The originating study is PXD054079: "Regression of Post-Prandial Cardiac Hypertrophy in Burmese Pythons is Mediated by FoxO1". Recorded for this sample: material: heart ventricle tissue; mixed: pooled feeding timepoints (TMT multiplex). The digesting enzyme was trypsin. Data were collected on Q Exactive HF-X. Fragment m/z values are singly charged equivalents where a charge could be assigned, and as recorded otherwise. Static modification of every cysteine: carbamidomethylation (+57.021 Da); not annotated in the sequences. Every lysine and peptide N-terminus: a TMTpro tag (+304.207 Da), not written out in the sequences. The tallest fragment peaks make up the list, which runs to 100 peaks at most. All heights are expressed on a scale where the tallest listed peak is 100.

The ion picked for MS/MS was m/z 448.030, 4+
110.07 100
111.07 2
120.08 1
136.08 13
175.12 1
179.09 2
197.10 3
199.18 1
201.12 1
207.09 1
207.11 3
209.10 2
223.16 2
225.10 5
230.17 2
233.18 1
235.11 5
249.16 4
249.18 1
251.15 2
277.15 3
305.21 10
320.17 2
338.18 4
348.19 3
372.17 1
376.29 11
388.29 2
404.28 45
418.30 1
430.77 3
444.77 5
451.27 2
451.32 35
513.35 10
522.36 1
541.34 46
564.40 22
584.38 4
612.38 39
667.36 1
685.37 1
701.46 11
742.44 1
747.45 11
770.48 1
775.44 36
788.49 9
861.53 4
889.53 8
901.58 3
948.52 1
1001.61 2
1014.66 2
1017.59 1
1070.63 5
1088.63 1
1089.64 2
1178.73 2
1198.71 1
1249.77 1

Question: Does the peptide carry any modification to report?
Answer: Modifications to report: none.

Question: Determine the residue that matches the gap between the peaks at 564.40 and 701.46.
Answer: For a gap of 137.06, the match is histidine (H), with residue mass 137.06.

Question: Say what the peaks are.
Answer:
- 451.32: y1 +K
- 564.40: y2 +L
- 701.46: y3 +H
- 788.49: y4 +S
- 901.58: y5 +I
- 1014.66: y6 +I
- 404.28: b1 +V
- 541.34: b2 +H
- 612.38: b3 +A
- 775.44: b4 +Y
- 444.77: b5++ +I
- 1001.61: b6 +I
- 1088.63: b7 +S
- 770.48: y4-H2O
- 1070.63: b7-H2O
- 376.29: a1
- 513.35: a2
- 584.38: a3
- 747.45: a4
- 197.10: internal SH-CO
- 201.12: internal IS
- 207.09: internal SH-H2O
- 207.11: internal AY-CO
- 209.10: internal HA
- 223.16: internal HL-CO
- 225.10: internal SH
- 235.11: internal AY
- 249.16: internal YI-CO
- 251.15: internal HL
- 277.15: internal YI
- 320.17: internal ISH-H2O
- 338.18: internal ISH
- 348.19: internal AYI
- 372.17: internal HAY
- 451.27: internal IISH
- 110.07: imm. H
- 136.08: imm. Y
- 305.21: intact tag

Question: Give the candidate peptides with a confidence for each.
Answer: VHAYIISHLK (99%)

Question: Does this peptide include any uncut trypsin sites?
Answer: None present.

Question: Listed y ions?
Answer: y1, y2, y3, y4, y5 and y6.

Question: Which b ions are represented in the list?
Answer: b1, b2, b3, b4, b5, b6 and b7.